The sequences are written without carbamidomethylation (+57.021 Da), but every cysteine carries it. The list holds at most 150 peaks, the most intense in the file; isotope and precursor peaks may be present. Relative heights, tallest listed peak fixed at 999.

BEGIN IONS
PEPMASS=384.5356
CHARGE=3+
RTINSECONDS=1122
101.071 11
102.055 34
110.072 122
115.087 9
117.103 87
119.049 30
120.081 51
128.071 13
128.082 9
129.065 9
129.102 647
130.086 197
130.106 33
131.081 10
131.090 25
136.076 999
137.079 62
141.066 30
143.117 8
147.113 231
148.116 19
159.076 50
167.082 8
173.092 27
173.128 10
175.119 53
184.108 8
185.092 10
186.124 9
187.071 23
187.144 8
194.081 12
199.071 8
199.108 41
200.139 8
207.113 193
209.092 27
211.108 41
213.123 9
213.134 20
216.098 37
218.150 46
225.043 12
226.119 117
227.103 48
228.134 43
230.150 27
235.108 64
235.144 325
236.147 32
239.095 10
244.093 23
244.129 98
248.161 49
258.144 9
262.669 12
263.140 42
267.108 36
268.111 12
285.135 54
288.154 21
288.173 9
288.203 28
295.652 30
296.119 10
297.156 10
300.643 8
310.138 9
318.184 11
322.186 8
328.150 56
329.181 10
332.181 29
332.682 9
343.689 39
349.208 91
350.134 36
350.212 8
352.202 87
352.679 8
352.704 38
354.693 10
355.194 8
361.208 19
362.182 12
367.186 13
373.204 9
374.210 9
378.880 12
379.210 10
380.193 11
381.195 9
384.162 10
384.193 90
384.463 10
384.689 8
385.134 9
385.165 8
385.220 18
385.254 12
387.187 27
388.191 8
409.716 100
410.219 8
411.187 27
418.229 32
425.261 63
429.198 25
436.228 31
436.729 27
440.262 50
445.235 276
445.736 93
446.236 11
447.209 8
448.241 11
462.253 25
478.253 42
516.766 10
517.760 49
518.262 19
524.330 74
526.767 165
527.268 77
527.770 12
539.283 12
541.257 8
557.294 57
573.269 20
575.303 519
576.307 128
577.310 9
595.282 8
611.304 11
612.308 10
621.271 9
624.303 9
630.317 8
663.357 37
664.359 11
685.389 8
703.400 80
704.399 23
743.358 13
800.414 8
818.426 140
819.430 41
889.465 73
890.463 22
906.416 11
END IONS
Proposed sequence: VYADKPETTK (99%)
Modifications: none; Molecular formula: C51H82N12O18; Precursor error: -1.8 ppm; Share of listed intensity explained: 74%; Organism: Homo sapiens; Precursor neutral mass: 1150.585 Da
Labelled peaks: {"102.06": "imm. E", "129.10": "y1-H2O", "130.09": "y1-NH3", "130.11": "y1-H2O 13C", "131.09": "y1-NH3 13C", "136.08": "imm. Y", "137.08": "imm. Y 13C", "147.11": "y1", "148.12": "y1 13C", "159.08": "internal AD-CO", "187.07": "internal AD", "199.11": "internal PE-CO", "207.11": "internal YA-CO", "209.09": "internal PE-H2O", "227.10": "internal PE", "230.15": "y2-H2O", "235.11": "internal YA", "235.14": "a2", "236.15": "a2 13C", "244.13": "internal DK", "248.16": "y2", "263.14": "b2", "288.15": "y5++", "310.14": "internal PET-H2O", "328.15": "internal PET", "332.18": "y3-NH3", "343.69": "y6-NH3++", "349.21": "y3", "350.13": "internal YAD", "350.21": "y3 13C", "352.20": "y6++", "352.70": "y6++ 13C", "409.72": "y7++", "410.22": "y7++ 13C", "429.20": "internal PETT", "436.23": "y8-H2O++", "436.73": "y8-H2O++ 13C", "445.24": "y8++", "445.74": "y8++ 13C", "446.24": "y8++ 13C2", "478.25": "y4", "517.76": "y9-H2O++", "518.26": "y9-H2O++ 13C", "526.77": "y9++", "527.27": "y9++ 13C", "527.77": "y9++ 13C2", "557.29": "y5-H2O", "575.30": "y5", "576.31": "y5 13C", "577.31": "y5 13C2", "685.39": "y6-H2O", "703.40": "y6", "704.40": "y6 13C", "800.41": "y7-H2O", "818.43": "y7", "819.43": "y7 13C", "889.47": "y8", "890.46": "y8 13C"}

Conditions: The sample material stems from Homo sapiens. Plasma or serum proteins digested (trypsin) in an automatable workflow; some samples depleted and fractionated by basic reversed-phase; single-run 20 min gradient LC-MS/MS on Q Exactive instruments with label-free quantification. Fragmentation: HCD.